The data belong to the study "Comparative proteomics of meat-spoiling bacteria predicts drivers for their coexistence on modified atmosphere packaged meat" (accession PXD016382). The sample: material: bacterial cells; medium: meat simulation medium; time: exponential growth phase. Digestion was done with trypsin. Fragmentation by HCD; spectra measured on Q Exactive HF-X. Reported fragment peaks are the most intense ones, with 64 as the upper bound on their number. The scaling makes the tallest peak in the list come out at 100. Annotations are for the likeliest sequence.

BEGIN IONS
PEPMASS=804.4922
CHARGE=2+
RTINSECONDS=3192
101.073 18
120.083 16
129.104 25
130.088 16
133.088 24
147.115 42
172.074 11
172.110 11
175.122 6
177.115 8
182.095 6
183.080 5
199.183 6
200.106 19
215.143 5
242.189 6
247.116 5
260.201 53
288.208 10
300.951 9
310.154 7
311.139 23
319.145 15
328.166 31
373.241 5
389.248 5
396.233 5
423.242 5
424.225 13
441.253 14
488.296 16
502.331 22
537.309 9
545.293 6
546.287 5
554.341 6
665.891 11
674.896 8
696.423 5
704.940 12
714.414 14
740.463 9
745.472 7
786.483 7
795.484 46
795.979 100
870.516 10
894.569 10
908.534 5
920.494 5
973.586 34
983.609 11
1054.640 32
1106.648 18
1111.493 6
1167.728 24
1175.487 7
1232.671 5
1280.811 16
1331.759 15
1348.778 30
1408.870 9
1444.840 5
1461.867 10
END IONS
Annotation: 147.115 (y1 +K), 260.201 (y2 +I), 389.248 (y3 +E), 502.331 (y4 +L), 714.414 (y6 +PD), 870.516 (y7 +R), 983.609 (y8 +L), 1054.640 (y9 +A), 1167.728 (y10 +L), 1280.811 (y11 +L), 1408.870 (y12 +Q), 704.940 (y12(2+)), 740.463 (y13(2+) +A), 200.106 (b2 +QA), 328.166 (b3 +Q), 441.253 (b4 +L), 554.341 (b5 +L), 894.569 (b8 +ALR), 1106.648 (b10 +PD), 1348.778 (b12 +LE), 674.896 (b12(2+)), 1461.867 (b13 +I), 129.104 (y1-18), 130.088 (y1-17), 242.189 (y2-18), 696.423 (y12-17(2+)), 182.095 (b2-18), 183.080 (b2-17), 310.154 (b3-18), 311.139 (b3-17), 423.242 (b4-18), 424.225 (b4-17), 537.309 (b5-17), 1331.759 (b12-17), 665.891 (b12-18(2+)), 1444.840 (b13-17), 101.073 (a1), 172.110 (a2), 795.484 (precursor-18(2+)), 795.979 (precursor-17(2+))
Shortlist:
- QAQLLALRPDLEIK, 99%
Mods: none
Molecular formula: C72H126N20O21
Theoretical neutral mass: 1606.9406 Da
Precursor mass error: +18.2 ppm
Matched intensity: 76%
Bond coverage: 12 of 13
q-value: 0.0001
Measured neutral mass: 1606.970 Da